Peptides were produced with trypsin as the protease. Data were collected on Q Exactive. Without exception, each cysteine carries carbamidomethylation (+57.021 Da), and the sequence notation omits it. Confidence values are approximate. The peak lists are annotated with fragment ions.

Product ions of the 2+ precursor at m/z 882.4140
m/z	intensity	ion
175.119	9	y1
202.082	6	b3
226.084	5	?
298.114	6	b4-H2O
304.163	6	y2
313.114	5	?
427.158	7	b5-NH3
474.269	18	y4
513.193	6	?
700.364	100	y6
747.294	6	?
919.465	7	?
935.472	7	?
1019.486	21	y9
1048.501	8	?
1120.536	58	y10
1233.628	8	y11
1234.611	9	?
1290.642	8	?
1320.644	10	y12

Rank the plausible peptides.
GGSNQSITGFDPEGLER 0.99

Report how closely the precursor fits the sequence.
Taking 882.4134 as the calculated m/z, the error equals +0.7 ppm.